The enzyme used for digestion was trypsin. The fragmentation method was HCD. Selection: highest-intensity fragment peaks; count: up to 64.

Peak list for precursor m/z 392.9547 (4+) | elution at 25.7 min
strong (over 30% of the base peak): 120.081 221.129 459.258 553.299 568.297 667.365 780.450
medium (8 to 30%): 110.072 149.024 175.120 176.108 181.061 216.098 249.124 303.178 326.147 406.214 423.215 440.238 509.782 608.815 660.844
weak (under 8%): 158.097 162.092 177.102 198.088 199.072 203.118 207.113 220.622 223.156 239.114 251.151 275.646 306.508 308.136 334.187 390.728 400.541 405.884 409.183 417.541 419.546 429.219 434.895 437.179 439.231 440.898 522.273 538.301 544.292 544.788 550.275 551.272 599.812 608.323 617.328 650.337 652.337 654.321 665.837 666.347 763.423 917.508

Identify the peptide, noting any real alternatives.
{"TFSQSTHLVQHQR": 0.99}

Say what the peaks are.
m/z 110.072: imm. H
m/z 120.081: imm. F
m/z 175.120: y(1)
m/z 198.088: int SQ-H2O
m/z 216.098: int SQ
m/z 220.622: y(3)^2
m/z 221.129: a(2)
m/z 223.156: int HL-CO
m/z 239.114: int TH
m/z 249.124: b(2)
m/z 251.151: int HL
m/z 303.178: y(2)
m/z 306.508: y(7)^3
m/z 308.136: int STH-H2O
m/z 326.147: int STH
m/z 334.187: y(5)^2
m/z 390.728: y(6)^2
m/z 423.215: y(3)-NH3
m/z 439.231: int STHL
m/z 440.238: y(3)
m/z 440.898: y(11)^3
m/z 459.258: y(7)^2
m/z 509.782: y(8)^2
m/z 544.292: y(9)-H2O^2
m/z 544.788: y(9)-NH3^2
m/z 551.272: y(4)-NH3
m/z 553.299: y(9)^2
m/z 568.297: y(4)
m/z 608.323: y(10)-H2O^2
m/z 608.815: y(10)-NH3^2
m/z 617.328: y(10)^2
m/z 650.337: y(5)-NH3
m/z 652.337: y(11)-NH3^2
m/z 660.844: y(11)^2
m/z 667.365: y(5)
m/z 763.423: y(6)-NH3
m/z 780.450: y(6)
m/z 917.508: y(7)

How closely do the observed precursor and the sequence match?
Calculation gives m/z 392.9537, hence an error of +2.6 ppm.

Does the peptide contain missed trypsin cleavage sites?
None.

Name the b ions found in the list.
b2.

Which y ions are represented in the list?
y1, y2, y3, y4, y5, y6, y7, y8, y9, y10 and y11.